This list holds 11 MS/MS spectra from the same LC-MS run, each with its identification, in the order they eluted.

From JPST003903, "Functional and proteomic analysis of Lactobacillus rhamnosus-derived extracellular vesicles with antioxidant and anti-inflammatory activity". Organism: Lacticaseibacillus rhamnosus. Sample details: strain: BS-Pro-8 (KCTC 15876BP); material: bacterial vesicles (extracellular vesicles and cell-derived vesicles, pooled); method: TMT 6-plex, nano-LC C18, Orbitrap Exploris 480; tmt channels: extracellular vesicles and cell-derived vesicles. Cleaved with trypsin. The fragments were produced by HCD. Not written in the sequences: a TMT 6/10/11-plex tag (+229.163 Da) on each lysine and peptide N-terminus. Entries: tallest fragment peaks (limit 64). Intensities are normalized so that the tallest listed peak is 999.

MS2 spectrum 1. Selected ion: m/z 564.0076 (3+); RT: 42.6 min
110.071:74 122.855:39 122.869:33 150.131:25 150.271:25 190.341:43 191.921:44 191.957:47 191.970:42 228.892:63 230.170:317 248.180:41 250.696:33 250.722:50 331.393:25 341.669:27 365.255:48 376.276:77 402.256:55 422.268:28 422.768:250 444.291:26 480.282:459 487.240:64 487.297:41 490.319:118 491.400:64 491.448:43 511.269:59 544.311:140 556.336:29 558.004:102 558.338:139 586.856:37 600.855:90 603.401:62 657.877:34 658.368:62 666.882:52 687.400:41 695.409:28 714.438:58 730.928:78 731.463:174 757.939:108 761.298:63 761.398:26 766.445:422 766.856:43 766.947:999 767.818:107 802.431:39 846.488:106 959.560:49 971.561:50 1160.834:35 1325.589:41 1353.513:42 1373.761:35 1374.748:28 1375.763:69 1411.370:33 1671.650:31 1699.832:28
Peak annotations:
| m/z | ion |
|---|---|
| 376.276 | y1+ +K |
| 490.319 | y2+ +N |
| 603.401 | y3+ +L |
| 731.463 | y4+ +Q |
| 846.488 | y5+ +D |
| 695.409 | y8++ +KAD |
| 365.255 | b3++ +AKA |
| 422.768 | b4++ +D |
| 959.560 | b5+ +D |
| 480.282 | b5++ |
| 544.311 | b6++ +Q |
| 600.855 | b7++ +L |
| 657.877 | b8++ +N |
| 714.438 | y4-NH3+ |
| 558.004 | p-H2O+++ |
| 558.338 | p-NH3+++ |
| 230.170 | cleaved tag |
Candidate: AKADDQLNK [firm]
Modified residues: only the fixed ones; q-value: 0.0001; Organism: Lacticaseibacillus rhamnosus; Precursor neutral mass: 1689.001 Da

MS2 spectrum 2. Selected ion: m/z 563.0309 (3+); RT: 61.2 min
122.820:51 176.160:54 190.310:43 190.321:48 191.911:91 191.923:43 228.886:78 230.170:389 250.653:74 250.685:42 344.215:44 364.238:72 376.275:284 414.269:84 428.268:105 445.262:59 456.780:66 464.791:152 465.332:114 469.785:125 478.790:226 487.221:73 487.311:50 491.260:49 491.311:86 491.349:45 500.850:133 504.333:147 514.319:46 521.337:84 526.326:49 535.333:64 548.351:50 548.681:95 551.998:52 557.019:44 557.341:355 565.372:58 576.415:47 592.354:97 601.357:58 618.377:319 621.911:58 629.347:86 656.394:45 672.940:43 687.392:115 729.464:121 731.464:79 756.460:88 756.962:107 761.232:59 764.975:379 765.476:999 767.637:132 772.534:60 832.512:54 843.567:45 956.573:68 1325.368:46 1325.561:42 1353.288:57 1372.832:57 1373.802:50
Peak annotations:
| m/z | ion |
|---|---|
| 376.275 | y1+ +K |
| 465.332 | y4++ +PVK |
| 500.850 | y5++ +A |
| 565.372 | y6++ +E |
| 621.911 | y7++ +I |
| 344.215 | b1+ +N |
| 445.262 | b2+ +T |
| 687.392 | b4+ +IE |
| 557.019 | p-H2O+++ |
| 230.170 | cleaved tag |
Candidate: NTIEAPVKK [good]
Modified residues: only the fixed ones; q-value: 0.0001; Precursor neutral mass: 1686.071 Da
Probably co-isolated: RVIEQTINQK (3+, m/z 563.01): y2+ 504.333, y3+ 618.377, y4+ 731.464, y5+ 832.512, b6+ 956.573

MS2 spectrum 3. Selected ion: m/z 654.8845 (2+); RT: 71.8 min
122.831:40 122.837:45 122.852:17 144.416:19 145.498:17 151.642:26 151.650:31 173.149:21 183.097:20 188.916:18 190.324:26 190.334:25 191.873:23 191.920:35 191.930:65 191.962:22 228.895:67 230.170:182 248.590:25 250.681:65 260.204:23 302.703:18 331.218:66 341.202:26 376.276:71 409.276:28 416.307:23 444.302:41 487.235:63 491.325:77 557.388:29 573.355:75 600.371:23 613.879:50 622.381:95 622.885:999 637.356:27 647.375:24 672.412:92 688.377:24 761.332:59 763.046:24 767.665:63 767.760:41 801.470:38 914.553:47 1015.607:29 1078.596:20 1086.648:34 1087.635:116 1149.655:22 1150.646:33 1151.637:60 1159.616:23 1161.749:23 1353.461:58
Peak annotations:
| m/z | ion |
|---|---|
| 376.276 | y1+ +K |
| 637.356 | y4+ +GGM(ox) |
| 331.218 | b1+ +T |
| 444.302 | b2+ +I |
| 557.388 | b3+ +L |
| 672.412 | b4+ +D |
| 573.355 | y4-CH4SO+ |
| 801.470 | y6-CH4SO+ |
| 914.553 | y7-CH4SO+ |
| 416.307 | a2+ |
| 622.885 | p-CH4SO++ |
| 230.170 | cleaved tag |
Candidate: TILDGGM(ox)K [good]
Modified residues: oxidation on M7; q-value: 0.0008; Precursor neutral mass: 1307.754 Da

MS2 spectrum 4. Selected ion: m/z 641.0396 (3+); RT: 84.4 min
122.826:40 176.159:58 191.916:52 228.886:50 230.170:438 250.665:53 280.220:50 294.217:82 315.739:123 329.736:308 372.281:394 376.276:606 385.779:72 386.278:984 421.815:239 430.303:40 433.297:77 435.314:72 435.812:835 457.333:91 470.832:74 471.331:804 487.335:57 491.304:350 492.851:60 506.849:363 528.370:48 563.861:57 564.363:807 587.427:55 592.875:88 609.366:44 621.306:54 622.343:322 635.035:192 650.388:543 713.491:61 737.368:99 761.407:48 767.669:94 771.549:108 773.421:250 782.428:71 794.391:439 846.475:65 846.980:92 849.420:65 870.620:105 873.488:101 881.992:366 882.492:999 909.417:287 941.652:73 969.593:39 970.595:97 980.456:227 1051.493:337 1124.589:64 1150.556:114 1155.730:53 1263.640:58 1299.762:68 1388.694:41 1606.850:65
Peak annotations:
| m/z | ion |
|---|---|
| 376.276 | y1+ +K |
| 491.304 | y2+ +D |
| 622.343 | y3+ +M |
| 737.368 | y4+ +D |
| 794.391 | y5+ +G |
| 909.417 | y6+ +D |
| 980.456 | y7+ +A |
| 1051.493 | y8+ +A |
| 1150.556 | y9+ +V |
| 1263.640 | y10+ +L |
| 587.427 | b1+ +K |
| 294.217 | b1++ |
| 329.736 | b2++ +A |
| 771.549 | b3+ +L |
| 386.278 | b3++ |
| 870.620 | b4+ +V |
| 435.812 | b4++ |
| 941.652 | b5+ +A |
| 471.331 | b5++ |
| 506.849 | b6++ +A |
| 564.363 | b7++ +D |
| 592.875 | b8++ +G |
| 1299.762 | b9+ +D |
| 650.388 | b9++ |
| 773.421 | b11++ +MD |
| 635.035 | p-H2O+++ |
| 230.170 | cleaved tag |
Candidate: KALVAADGDMDK [firm]
Modified residues: only the fixed ones; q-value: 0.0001; Organism: Lacticaseibacillus rhamnosus; Precursor neutral mass: 1920.097 Da

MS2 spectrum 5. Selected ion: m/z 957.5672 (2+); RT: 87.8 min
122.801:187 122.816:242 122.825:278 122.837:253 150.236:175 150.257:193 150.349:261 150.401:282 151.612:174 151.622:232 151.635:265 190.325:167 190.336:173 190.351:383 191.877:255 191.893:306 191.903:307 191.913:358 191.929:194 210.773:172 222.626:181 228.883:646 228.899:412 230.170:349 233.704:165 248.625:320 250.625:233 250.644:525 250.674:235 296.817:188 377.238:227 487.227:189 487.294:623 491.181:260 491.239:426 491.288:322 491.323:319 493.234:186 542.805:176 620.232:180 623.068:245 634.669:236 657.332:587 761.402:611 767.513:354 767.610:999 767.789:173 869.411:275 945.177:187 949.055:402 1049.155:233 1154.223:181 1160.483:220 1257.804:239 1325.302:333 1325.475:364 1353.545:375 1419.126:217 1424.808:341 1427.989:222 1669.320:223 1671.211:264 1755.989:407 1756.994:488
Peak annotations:
| m/z | ion |
|---|---|
| 657.332 | y5+ |
| 869.411 | y7+ +PD |
| 1424.808 | y10+ +VVK |
| 377.238 | b1+ +F |
| 1257.804 | b7+ |
| 949.055 | p-NH3++ |
| 230.170 | cleaved tag |
Candidate: FIVVKPDEQPQR [good]
Modified residues: only the fixed ones; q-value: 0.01; Precursor neutral mass: 1913.120 Da

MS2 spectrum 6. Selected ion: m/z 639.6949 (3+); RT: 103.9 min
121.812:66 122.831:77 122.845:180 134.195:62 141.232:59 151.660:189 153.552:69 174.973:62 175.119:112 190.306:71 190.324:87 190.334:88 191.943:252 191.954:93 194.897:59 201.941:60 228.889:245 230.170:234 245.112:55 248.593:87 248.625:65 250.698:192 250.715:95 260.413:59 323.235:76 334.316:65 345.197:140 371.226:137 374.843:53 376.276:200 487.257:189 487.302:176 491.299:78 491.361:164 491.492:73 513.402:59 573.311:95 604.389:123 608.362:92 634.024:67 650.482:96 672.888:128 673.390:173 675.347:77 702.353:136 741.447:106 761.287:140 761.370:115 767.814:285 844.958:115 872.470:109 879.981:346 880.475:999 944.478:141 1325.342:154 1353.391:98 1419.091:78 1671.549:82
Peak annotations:
| m/z | ion |
|---|---|
| 175.119 | y1+ +R |
| 323.235 | y3++ +LK |
| 487.302 | y7++ |
| 608.362 | y9++ +LE |
| 672.888 | y10++ +E |
| 345.197 | b1+ +D |
| 573.311 | b3+ +LD |
| 702.353 | b4+ +E |
| 944.478 | b6+ +LE |
| 634.024 | p-NH3+++ |
| 230.170 | cleaved tag |
| 673.390 | y10++ 13C |
Candidate: DLDELEAAGELKR [good]
Modified residues: only the fixed ones; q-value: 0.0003; Precursor neutral mass: 1916.063 Da

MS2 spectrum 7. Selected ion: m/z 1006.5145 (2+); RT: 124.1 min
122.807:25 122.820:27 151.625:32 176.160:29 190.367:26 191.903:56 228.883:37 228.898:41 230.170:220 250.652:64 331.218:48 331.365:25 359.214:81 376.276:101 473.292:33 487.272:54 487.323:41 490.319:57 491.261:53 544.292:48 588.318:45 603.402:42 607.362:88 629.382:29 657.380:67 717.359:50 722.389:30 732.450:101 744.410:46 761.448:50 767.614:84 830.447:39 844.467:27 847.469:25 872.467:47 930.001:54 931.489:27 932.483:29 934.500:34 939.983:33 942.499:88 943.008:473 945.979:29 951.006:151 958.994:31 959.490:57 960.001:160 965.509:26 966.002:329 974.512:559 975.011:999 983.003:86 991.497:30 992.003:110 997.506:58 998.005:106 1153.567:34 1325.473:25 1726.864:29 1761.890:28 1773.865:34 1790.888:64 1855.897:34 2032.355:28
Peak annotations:
| m/z | ion |
|---|---|
| 376.276 | y1+ +K |
| 607.362 | y4+ +SGS |
| 722.389 | y5+ +D |
| 331.218 | b1+ +T |
| 473.292 | b3+ +AA |
| 588.318 | b4+ +D |
| 717.359 | b5+ +E |
| 830.447 | b6+ +L |
| 959.490 | b7+ +E |
| 931.489 | a7+ |
| 974.512 | p-CH4SO++ |
| 997.506 | p-H2O++ |
| 998.005 | p-NH3++ |
| 230.170 | cleaved tag |
| 975.011 | p-CH4SO++ 13C |
Candidate: TAADELEM(ox)ALDSGSK [good]
Modified residues: oxidation on M8; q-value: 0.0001; Precursor neutral mass: 2011.014 Da

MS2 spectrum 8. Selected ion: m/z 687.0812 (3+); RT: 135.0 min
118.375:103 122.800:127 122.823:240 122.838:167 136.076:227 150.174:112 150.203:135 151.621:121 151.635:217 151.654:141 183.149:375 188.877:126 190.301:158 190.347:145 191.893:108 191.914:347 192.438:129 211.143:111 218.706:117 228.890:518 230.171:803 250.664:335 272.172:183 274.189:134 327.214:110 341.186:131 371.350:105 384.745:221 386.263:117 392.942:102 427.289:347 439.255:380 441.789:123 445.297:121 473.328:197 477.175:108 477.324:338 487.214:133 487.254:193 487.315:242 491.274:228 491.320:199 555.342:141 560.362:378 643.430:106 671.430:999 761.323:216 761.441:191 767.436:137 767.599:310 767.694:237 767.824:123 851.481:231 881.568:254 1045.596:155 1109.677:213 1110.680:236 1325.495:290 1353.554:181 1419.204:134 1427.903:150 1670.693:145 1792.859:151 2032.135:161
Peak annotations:
| m/z | ion |
|---|---|
| 473.328 | y2+ +KP |
| 560.362 | y3+ +S |
| 851.481 | y5+ +YQ |
| 671.430 | b4+ |
| 881.568 | b6+ +PI |
| 1109.677 | b8+ +ID |
| 272.172 | y3-NH3++ |
| 643.430 | a4+ |
| 136.076 | immonium Y |
| 230.171 | cleaved tag |
| 1110.680 | b8+ 13C |
Candidate: IISQPIIDVYQSKP [good]
Modified residues: only the fixed ones; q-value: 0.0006; Organism: Lacticaseibacillus rhamnosus; Precursor neutral mass: 2058.222 Da

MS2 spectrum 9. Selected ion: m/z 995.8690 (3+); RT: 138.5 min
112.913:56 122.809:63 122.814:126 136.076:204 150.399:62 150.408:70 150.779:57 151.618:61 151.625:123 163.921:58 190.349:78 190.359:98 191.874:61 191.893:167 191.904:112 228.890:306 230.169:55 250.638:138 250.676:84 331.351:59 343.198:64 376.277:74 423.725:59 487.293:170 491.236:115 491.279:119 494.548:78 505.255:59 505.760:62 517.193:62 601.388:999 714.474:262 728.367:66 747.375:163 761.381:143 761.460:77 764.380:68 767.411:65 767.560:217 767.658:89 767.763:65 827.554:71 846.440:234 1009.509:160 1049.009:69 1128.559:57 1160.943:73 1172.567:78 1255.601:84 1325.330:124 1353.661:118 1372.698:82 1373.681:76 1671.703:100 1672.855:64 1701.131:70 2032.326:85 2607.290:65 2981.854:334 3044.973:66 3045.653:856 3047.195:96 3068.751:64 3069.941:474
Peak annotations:
| m/z | ion |
|---|---|
| 376.277 | y1+ +K |
| 601.388 | y4+ +PGA |
| 714.474 | y5+ +L |
| 827.554 | y6+ +L |
| 747.375 | b5+ |
| 846.440 | b6+ +V |
| 1009.509 | b7+ +Y |
| 1172.567 | b8+ +Y |
| 1372.698 | b10+ +TV |
| 1672.855 | b13+ +TAQ |
| 1255.601 | b9-H2O+ |
| 343.198 | internal TQL |
| 136.076 | immonium Y |
| 230.169 | cleaved tag |
Candidate: ETATDVYYTVTAQAGETQLLPGAK [good]
Modified residues: only the fixed ones; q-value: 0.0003; Precursor neutral mass: 2984.585 Da

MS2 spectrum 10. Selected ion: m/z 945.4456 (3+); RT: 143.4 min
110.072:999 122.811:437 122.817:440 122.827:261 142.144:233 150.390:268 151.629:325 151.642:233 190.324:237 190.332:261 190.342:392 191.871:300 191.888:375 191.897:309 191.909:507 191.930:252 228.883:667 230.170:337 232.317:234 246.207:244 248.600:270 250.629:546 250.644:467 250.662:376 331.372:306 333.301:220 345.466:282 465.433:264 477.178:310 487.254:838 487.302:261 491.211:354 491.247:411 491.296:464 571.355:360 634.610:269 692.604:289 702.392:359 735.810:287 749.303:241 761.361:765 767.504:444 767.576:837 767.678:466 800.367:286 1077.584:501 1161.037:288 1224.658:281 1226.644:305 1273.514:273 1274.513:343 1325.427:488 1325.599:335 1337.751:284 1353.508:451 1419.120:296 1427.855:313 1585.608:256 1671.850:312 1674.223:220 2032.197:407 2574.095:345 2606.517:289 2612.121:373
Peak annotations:
| m/z | ion |
|---|---|
| 571.355 | y5+ |
| 702.392 | y6+ +M |
| 1077.584 | y9+ +IFD |
| 1224.658 | y10+ +F |
| 1337.751 | y11+ +L |
| 800.367 | b4+ |
| 1273.514 | b8+ |
| 749.303 | b10++ +SH |
| 110.072 | immonium H |
| 230.170 | cleaved tag |
| 1274.513 | b8+ 13C |
Candidate: YEYDEDNDSHLFIFDMPVVTR [good]
Modified residues: only the fixed ones; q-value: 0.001; Precursor neutral mass: 2833.315 Da

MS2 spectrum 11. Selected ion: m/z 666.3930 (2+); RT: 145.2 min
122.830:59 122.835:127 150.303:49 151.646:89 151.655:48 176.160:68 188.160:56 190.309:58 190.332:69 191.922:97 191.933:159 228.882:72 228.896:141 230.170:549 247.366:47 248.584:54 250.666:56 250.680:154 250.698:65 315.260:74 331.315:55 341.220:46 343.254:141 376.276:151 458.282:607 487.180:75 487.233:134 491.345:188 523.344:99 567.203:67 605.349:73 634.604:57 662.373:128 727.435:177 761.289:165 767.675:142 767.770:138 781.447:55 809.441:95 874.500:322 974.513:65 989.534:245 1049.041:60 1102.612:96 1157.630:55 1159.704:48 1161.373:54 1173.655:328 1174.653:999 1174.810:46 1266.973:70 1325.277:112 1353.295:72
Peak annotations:
| m/z | ion |
|---|---|
| 376.276 | y1+ +K |
| 523.344 | y2+ +F |
| 727.435 | y4+ +GF |
| 874.500 | y5+ +F |
| 989.534 | y6+ +D |
| 343.254 | b1+ +L |
| 458.282 | b2+ +D |
| 605.349 | b3+ +F |
| 662.373 | b4+ +G |
| 809.441 | b5+ +F |
| 315.260 | a1+ |
| 781.447 | a5+ |
| 230.170 | cleaved tag |
Candidate: LDFGFFK [firm]
Modified residues: only the fixed ones; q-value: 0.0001; Precursor neutral mass: 1330.771 Da